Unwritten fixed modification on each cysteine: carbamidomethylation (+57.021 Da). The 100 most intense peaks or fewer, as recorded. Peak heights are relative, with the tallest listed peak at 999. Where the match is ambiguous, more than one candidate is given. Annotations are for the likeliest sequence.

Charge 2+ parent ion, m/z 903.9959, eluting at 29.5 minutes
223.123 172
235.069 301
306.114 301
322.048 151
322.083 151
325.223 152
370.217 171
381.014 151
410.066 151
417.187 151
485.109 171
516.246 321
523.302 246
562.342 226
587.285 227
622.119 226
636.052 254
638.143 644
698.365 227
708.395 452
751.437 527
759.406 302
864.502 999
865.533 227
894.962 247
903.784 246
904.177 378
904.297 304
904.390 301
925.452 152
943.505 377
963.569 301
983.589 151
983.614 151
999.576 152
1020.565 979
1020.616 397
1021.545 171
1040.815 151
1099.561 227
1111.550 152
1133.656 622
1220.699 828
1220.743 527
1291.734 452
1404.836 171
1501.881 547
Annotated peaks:
b3	306.11
b5	516.25
b6	587.29
y6	708.40
y15^2	751.44
y8	864.50
b10	943.51
y9	963.57
y10	1020.57
b12	1099.56
y11	1133.66
y12	1220.70
y13	1291.73
y14	1404.84
y15	1501.88
Putative peptide: SM(ox)APIASLGVGVFTTALR (very high, 99%)
Molecular formula: C80H135N21O24S; Monoisotopic mass: 1805.9710 Da; Precursor error: +3.5 ppm; Share of listed intensity explained: 49%; Cleavages seen: 9 of 17; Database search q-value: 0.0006; Residues the ladder does not order: S1-A3, G11-V12, F13-R18

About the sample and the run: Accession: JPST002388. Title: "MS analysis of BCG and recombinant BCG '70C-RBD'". Sample details: organism: Mycobacterium bovis BCG; medium: Sauton medium; extract: SDS-PAGE gel band, in-gel trypsin digest. The digest was prepared with trypsin. Data acquired on TripleTOF 5600.